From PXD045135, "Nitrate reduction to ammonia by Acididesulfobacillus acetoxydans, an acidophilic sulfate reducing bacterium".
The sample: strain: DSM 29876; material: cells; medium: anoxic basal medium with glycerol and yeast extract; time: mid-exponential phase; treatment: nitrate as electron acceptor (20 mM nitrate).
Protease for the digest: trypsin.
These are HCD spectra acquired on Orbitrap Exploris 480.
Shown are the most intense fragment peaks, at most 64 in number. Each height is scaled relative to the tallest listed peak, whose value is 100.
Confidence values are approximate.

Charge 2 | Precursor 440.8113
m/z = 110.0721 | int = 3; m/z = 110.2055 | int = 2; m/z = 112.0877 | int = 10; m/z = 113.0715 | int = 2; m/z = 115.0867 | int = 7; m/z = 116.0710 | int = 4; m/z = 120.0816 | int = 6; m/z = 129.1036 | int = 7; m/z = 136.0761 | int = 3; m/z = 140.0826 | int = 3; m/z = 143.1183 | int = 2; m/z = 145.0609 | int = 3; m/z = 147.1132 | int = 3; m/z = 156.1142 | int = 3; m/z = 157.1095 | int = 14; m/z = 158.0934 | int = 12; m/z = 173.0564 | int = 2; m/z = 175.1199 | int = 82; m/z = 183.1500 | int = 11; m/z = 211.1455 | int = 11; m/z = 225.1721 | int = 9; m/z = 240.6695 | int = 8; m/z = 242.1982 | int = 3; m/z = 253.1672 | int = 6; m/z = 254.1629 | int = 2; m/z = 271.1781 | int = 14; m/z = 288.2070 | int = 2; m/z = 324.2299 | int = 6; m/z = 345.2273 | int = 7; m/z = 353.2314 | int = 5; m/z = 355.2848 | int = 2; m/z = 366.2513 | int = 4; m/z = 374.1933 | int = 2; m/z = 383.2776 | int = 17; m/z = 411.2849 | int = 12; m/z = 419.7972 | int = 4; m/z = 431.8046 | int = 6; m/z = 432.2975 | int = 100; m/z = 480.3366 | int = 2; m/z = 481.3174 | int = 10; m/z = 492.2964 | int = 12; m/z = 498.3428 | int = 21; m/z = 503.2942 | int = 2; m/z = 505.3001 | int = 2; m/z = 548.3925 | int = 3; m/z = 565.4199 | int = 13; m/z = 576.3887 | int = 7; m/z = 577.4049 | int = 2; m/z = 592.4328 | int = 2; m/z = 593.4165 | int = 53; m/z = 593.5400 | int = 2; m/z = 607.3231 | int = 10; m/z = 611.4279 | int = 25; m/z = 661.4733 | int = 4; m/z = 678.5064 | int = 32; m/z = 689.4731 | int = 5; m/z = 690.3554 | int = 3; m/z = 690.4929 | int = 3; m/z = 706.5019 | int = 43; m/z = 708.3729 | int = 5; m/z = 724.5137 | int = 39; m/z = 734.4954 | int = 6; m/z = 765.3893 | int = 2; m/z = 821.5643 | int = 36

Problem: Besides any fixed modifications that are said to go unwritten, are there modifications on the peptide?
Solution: No, none.

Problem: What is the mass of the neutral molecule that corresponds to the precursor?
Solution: From (m/z − 1.00728) × 2 we get 879.608 Da.

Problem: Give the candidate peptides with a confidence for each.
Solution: RILPLLR, 0.99

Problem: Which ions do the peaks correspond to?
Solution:
112.0877  imm. R-17
157.1095  y1-18
158.0934  y1-17
175.1199  y1
183.1500  internal-LP-28
211.1455  internal-LP
240.6695  b4^2
242.1982  a2
253.1672  b2-17
271.1781  y2-17
288.2070  y2
324.2299  internal-ILP
355.2848  a3
366.2513  b3-17
383.2776  b3
431.8046  prec-18^2
432.2975  prec-17^2
480.3366  b4
481.3174  y4-17
498.3428  y4
565.4199  a5
576.3887  b5-17
593.4165  b5
611.4279  y5
678.5064  a6
689.4731  b6-17
706.5019  b6
724.5137  y6

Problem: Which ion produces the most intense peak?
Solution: m/z 432.2975 represents prec-17^2, namely the whole peptide after loss of ammonia.

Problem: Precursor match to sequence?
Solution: The error is +7.1 ppm relative to the theoretical m/z of 440.8082.

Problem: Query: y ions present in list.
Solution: y1, y2, y4, y5 and y6.